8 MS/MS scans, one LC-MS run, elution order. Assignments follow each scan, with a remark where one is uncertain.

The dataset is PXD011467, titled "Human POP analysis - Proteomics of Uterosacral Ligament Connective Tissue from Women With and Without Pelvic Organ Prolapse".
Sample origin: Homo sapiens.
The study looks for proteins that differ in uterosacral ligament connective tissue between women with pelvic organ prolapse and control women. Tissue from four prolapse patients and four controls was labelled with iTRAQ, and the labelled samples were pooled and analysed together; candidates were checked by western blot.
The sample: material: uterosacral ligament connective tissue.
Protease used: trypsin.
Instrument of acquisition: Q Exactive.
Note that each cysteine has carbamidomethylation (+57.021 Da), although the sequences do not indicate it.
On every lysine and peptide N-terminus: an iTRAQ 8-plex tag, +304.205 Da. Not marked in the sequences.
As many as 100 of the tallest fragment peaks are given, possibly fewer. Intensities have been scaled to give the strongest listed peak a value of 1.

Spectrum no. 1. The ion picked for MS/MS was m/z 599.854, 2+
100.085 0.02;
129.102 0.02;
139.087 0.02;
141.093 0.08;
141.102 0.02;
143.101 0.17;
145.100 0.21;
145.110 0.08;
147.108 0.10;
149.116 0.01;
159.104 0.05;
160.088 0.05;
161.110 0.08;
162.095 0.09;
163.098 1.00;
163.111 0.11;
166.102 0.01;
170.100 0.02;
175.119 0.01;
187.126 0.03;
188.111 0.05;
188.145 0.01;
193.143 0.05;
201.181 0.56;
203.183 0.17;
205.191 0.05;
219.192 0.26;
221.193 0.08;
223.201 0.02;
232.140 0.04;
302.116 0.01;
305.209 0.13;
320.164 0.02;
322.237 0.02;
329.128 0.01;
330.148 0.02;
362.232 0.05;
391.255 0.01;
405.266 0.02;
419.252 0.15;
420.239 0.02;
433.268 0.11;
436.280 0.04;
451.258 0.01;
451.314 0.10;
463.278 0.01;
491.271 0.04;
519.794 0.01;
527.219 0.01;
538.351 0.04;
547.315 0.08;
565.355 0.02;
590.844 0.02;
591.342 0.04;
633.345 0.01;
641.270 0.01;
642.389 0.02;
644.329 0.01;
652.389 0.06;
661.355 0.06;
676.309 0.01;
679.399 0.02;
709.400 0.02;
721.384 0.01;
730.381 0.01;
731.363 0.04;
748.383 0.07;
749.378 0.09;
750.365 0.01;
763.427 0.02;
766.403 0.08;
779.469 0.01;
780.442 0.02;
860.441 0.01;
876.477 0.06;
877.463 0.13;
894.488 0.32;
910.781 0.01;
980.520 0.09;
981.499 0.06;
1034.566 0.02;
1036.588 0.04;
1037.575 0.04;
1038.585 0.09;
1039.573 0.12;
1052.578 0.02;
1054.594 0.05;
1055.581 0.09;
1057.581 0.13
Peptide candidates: {"GGGQGSK": "70%", "GGQGGSK": "20%"}
Two adjacent residues could be the other way round.
Peak annotations (first sequence): 451.314 = y(1), 538.351 = y(2), 780.442 = y(5), 362.232 = b(1), 419.252 = b(2), 661.355 = b(5), 748.383 = b(6), 763.427 = y(5)-NH3, 644.329 = b(5)-NH3, 730.381 = b(6)-H2O, 731.363 = b(6)-NH3, 391.255 = a(2), 590.844 = precursor-H2O++, 591.342 = precursor-NH3++, 305.209 = intact tag

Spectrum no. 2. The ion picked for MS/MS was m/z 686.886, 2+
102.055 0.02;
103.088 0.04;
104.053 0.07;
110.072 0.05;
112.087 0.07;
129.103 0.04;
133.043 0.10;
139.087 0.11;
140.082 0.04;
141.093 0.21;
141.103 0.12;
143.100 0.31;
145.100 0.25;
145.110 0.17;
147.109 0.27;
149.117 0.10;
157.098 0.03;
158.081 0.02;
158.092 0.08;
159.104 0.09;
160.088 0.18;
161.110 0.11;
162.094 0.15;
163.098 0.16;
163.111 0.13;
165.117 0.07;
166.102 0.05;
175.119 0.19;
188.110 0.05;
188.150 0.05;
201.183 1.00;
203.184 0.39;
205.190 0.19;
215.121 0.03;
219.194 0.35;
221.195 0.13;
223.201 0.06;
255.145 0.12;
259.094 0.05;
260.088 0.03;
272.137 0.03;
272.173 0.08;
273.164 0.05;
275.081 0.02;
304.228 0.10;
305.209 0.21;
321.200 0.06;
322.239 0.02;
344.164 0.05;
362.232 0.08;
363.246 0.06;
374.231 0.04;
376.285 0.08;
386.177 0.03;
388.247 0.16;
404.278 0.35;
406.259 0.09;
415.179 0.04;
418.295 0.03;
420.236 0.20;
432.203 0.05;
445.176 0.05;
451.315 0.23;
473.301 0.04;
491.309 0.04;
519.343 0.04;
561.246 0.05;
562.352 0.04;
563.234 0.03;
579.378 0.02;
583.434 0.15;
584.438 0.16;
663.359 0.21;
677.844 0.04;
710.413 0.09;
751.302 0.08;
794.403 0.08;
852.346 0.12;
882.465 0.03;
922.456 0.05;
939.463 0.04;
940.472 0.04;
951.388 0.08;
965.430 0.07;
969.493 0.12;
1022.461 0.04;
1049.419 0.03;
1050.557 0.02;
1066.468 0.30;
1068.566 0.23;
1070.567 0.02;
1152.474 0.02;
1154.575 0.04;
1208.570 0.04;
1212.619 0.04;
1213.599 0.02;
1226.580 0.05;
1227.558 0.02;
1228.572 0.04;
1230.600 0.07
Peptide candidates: {"VSGDMQK": "90%"}
Modified residues: only the fixed ones
Share of listed intensity explained: 16%
Backbone bonds with an ion: 5 of 6
From protein: 14 kDa phosphohistidine phosphatase (PHPT1, Q9NRX4)
Protein positions: 60-66
Peak annotations: 451.315 = y(1), 579.378 = y(2), 710.413 = y(3), 882.465 = y(5), 969.493 = y(6), 404.278 = b(1), 491.309 = b(2), 663.359 = b(4), 794.403 = b(5), 922.456 = b(6), 562.352 = y(2)-NH3, 473.301 = b(2)-H2O, 376.285 = a(1), 104.053 = immonium M, 305.209 = intact tag

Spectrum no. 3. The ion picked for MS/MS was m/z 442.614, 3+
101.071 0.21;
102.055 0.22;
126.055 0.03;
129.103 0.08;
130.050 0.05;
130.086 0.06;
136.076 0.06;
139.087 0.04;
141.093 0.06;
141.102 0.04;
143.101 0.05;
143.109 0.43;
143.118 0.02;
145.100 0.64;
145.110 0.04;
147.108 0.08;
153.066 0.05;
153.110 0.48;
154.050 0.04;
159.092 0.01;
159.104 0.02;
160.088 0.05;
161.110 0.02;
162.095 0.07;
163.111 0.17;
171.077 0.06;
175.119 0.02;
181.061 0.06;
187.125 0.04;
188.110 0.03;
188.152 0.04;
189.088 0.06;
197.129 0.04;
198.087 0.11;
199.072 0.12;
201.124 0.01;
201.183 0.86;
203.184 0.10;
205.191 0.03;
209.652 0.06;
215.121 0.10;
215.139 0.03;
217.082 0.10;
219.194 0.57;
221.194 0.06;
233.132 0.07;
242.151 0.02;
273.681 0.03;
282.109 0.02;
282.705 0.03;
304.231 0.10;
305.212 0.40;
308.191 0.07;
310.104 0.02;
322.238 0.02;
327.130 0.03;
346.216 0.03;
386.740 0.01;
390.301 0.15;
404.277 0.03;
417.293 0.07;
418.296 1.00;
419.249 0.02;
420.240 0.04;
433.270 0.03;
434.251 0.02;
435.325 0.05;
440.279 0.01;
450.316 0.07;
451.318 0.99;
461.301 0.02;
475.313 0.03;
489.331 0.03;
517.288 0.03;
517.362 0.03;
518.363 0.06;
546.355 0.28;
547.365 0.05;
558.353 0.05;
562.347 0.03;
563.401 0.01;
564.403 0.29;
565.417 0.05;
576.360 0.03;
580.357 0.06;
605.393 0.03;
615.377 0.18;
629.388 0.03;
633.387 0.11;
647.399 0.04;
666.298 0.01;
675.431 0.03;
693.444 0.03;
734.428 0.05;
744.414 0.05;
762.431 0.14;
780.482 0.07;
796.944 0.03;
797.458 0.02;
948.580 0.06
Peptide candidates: {"VATGELK": "98%"}
Modified residues: only the fixed ones
Share of listed intensity explained: 25%
Backbone bonds with an ion: 6 of 6
From protein: Histone deacetylase 4 (HDAC4, P56524)
Protein positions: 785-791
Peak annotations: 451.318 = y(1), 564.403 = y(2), 282.705 = y(2)++, 693.444 = y(3), 404.277 = b(1), 475.313 = b(2), 576.360 = b(3), 633.387 = b(4), 762.431 = b(5), 675.431 = y(3)-H2O, 558.353 = b(3)-H2O, 615.377 = b(4)-H2O, 744.414 = b(5)-H2O, 605.393 = a(4), 102.055 = immonium E, 305.212 = intact tag

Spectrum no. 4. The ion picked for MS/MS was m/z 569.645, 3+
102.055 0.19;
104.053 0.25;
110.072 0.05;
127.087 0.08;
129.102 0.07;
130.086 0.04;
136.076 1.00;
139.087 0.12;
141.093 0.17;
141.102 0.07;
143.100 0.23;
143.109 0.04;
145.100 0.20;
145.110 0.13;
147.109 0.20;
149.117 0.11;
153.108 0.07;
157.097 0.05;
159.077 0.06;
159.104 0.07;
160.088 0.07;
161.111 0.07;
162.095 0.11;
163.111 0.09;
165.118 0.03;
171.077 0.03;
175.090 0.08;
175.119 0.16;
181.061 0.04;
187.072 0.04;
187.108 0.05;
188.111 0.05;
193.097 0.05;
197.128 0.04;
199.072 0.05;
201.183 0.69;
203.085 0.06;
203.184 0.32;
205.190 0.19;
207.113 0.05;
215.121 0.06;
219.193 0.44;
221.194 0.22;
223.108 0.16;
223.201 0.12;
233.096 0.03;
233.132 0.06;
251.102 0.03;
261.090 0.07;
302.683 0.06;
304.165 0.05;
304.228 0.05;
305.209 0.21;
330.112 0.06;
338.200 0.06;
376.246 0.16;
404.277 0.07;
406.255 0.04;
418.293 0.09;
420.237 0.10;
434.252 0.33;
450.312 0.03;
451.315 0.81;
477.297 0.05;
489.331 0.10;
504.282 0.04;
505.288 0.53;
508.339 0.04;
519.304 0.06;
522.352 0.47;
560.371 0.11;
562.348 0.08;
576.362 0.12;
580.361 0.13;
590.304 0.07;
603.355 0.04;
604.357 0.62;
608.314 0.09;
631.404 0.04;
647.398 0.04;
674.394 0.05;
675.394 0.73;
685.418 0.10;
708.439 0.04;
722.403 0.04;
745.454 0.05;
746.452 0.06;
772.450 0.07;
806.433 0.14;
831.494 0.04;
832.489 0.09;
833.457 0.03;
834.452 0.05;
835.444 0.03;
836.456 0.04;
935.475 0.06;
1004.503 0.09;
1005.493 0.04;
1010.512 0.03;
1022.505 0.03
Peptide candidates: {"EAVAMESYAK": "99%"}
Modified residues: only the fixed ones
Share of listed intensity explained: 47%
Backbone bonds with an ion: 9 of 9
From protein: T-complex protein 1 subunit beta (CCT2, P78371)
Protein positions: 432-441
Peak annotations: 451.315 = y(1), 522.352 = y(2), 685.418 = y(3), 772.450 = y(4), 434.252 = b(1), 505.288 = b(2), 604.357 = b(3), 675.394 = b(4), 806.433 = b(5), 935.475 = b(6), 1022.505 = b(7), 1004.503 = b(7)-H2O, 406.255 = a(1), 477.297 = a(2), 576.362 = a(3), 647.398 = a(4), 175.090 = AM-CO internal, 203.085 = AM internal, 223.108 = SY-CO internal, 251.102 = SY internal, 261.090 = ME internal, 102.055 = immonium E, 104.053 = immonium M, 136.076 = immonium Y, 305.209 = intact tag

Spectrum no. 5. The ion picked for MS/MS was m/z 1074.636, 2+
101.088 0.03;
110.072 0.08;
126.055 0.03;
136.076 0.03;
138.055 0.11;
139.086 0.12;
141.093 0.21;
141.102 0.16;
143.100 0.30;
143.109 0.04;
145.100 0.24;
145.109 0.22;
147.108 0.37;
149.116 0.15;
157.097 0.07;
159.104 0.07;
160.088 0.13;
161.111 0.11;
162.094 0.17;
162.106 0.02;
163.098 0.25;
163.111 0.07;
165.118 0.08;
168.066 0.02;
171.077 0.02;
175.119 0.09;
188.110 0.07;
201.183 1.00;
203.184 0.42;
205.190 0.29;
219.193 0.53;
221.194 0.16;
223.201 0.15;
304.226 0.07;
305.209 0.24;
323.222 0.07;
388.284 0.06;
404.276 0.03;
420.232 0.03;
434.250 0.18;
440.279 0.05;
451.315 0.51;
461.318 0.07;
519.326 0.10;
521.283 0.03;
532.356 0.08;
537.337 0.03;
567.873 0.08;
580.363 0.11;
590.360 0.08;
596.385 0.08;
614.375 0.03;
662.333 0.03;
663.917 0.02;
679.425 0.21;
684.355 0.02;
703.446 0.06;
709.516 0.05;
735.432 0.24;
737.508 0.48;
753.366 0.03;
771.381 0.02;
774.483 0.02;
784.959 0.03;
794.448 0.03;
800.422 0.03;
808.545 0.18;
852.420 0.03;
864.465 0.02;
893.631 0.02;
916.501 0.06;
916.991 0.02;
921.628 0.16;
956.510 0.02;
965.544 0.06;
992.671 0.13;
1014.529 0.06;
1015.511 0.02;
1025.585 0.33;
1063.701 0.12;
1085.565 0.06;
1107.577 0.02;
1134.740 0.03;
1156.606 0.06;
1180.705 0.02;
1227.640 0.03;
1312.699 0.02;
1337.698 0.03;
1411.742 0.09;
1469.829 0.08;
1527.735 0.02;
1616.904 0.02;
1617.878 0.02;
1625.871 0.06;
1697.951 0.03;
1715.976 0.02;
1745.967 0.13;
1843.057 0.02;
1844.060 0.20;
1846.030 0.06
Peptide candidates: {"KALAAAGYDVEK": "99%"}
Modified residues: only the fixed ones
Share of listed intensity explained: 28%
Backbone bonds with an ion: 11 of 11
Peak annotations: 451.315 = y(1), 580.363 = y(2), 679.425 = y(3), 794.448 = y(4), 1014.529 = y(6), 1085.565 = y(7), 1156.606 = y(8), 1227.640 = y(9), 1411.742 = y(11), 737.508 = b(1), 808.545 = b(2), 921.628 = b(3), 992.671 = b(4), 1063.701 = b(5), 1134.740 = b(6), 567.873 = b(6)++, 596.385 = b(7)++, 1469.829 = b(9), 735.432 = b(9)++, 784.959 = b(10)++, 1697.951 = b(11), 709.516 = a(1), 893.631 = a(3), 136.076 = immonium Y, 305.209 = intact tag

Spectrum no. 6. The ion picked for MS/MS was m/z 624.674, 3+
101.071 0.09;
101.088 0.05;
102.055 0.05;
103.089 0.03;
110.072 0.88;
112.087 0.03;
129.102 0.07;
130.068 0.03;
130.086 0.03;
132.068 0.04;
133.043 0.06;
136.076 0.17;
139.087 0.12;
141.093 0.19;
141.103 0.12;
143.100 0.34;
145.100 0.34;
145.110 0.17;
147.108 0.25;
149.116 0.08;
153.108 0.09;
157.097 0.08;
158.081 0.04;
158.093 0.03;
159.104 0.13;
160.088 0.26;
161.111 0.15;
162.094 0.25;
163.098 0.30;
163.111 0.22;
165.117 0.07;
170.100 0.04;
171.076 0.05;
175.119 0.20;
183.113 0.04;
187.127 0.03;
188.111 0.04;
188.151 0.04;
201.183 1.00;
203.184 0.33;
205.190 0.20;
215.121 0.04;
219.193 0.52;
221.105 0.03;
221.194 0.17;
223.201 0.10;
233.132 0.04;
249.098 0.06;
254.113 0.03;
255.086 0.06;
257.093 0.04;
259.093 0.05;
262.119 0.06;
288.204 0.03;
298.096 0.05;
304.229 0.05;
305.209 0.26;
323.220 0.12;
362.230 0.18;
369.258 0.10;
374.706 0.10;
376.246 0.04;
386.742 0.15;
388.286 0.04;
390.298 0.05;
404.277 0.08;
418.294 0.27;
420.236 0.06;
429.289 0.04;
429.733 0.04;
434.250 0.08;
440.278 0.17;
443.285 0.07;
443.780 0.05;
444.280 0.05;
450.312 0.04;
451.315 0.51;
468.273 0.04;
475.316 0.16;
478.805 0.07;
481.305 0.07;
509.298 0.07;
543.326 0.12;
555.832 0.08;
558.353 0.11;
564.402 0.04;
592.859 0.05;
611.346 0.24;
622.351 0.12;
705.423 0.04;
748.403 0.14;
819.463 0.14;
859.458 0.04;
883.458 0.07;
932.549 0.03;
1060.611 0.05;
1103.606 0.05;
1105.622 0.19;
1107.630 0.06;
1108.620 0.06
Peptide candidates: {"LGM(ox)FNIQHCK": "99%"}
Modified residues: oxidation on M3
Share of listed intensity explained: 26%
Backbone bonds with an ion: 7 of 9
From protein: Alpha-1-antitrypsin (SERPINA1, P01009)
Protein positions: 248-257
Peak annotations: 451.315 = y(1), 611.346 = y(2), 748.403 = y(3), 374.706 = y(3)++, 418.294 = b(1), 475.316 = b(2), 622.351 = b(3), 883.458 = b(5), 558.353 = b(3)-CH4SO, 705.423 = b(4)-CH4SO, 819.463 = b(5)-CH4SO, 932.549 = b(6)-CH4SO, 1060.611 = b(7)-CH4SO, 390.298 = a(1), 101.071 = immonium Q, 110.072 = immonium H, 133.043 = immonium C(cam), 305.209 = intact tag

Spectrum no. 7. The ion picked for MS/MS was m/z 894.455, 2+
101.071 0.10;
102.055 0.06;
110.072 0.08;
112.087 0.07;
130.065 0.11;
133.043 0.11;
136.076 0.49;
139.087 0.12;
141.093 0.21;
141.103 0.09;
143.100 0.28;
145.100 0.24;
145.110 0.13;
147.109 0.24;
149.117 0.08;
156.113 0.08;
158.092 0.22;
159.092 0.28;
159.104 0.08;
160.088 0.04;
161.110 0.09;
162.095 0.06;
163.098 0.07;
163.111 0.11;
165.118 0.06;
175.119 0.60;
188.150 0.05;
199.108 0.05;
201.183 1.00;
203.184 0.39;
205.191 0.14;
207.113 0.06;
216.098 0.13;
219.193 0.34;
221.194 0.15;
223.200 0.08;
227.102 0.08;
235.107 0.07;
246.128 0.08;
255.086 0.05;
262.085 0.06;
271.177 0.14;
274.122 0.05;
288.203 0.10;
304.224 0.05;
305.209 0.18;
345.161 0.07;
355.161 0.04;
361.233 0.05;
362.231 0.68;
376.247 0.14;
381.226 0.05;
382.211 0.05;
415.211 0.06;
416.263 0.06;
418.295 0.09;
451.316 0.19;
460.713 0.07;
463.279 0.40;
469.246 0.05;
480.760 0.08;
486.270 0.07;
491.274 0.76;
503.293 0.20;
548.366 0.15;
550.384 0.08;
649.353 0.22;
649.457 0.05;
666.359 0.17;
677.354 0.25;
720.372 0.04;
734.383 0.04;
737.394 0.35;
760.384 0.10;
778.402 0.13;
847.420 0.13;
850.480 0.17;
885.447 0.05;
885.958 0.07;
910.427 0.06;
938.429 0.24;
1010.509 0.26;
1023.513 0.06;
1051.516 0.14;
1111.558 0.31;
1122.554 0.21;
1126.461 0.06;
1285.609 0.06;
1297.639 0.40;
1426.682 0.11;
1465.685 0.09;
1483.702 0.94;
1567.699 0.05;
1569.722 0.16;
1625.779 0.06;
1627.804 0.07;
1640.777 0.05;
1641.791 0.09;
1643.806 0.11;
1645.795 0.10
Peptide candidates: {"GEWTCIAYSQLR": "99%"}
Modified residues: only the fixed ones
Share of listed intensity explained: 56%
Backbone bonds with an ion: 11 of 11
From protein: Fibronectin (FN1, P02751)
Protein positions: 504-515
Peak annotations: 175.119 = y(1), 288.203 = y(2), 416.263 = y(3), 503.293 = y(4), 666.359 = y(5), 737.394 = y(6), 850.480 = y(7), 1010.509 = y(8), 1111.558 = y(9), 1297.639 = y(10), 1426.682 = y(11), 362.231 = b(1), 491.274 = b(2), 677.354 = b(3), 778.402 = b(4), 938.429 = b(5), 1051.516 = b(6), 1122.554 = b(7), 1285.609 = b(8), 158.092 = y(1)-NH3, 271.177 = y(2)-NH3, 486.270 = y(4)-NH3, 720.372 = y(6)-NH3, 760.384 = b(4)-H2O, 1483.702 = b(10)-NH3, 463.279 = a(2), 649.353 = a(3), 885.447 = precursor-H2O++, 207.113 = AY-CO internal, 216.098 = SQ internal, 235.107 = AY internal, 246.128 = CI-CO internal, 262.085 = TC internal, 274.122 = CI internal, 345.161 = CIA internal, 101.071 = immonium Q, 102.055 = immonium E, 112.087 = immonium R-NH3, 133.043 = immonium C(cam), 136.076 = immonium Y, 159.092 = immonium W

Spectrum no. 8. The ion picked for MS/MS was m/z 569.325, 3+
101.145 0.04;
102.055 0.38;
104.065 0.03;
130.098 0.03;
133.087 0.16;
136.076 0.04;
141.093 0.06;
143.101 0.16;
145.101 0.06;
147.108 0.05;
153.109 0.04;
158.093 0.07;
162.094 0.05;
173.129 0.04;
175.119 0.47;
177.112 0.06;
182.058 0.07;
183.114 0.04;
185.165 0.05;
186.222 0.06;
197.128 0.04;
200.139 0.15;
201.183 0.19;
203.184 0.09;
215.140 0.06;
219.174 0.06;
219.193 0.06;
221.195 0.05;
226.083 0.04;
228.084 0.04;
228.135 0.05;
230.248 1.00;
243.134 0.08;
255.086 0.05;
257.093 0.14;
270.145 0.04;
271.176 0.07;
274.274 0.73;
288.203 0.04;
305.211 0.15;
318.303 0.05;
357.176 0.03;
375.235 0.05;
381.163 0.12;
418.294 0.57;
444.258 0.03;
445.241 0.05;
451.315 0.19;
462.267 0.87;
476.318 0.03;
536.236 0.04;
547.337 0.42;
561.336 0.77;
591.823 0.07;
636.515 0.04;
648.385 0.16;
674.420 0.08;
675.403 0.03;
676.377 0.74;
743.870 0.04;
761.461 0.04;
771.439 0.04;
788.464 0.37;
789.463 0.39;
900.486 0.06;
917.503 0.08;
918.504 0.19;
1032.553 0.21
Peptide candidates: {"LEELENLVSSLR": "99%"}
Modified residues: only the fixed ones
Share of listed intensity explained: 61%
Backbone bonds with an ion: 11 of 11
From protein: Tenascin (TNC, P24821)
Protein positions: 126-137
Peak annotations: 175.119 = y(1), 288.203 = y(2), 375.235 = y(3), 462.267 = y(4), 561.336 = y(5), 674.420 = y(6), 788.464 = y(7), 917.503 = y(8), 418.294 = b(1), 547.337 = b(2), 676.377 = b(3), 789.463 = b(4), 918.504 = b(5), 1032.553 = b(6), 158.093 = y(1)-NH3, 271.176 = y(2)-NH3, 444.258 = y(4)-H2O, 445.241 = y(4)-NH3, 771.439 = y(7)-NH3, 900.486 = b(5)-H2O, 648.385 = a(3), 200.139 = NL-CO internal, 215.140 = EL-CO internal, 228.135 = NL internal, 243.134 = EL internal, 357.176 = LEN internal, 102.055 = immonium E, 305.211 = intact tag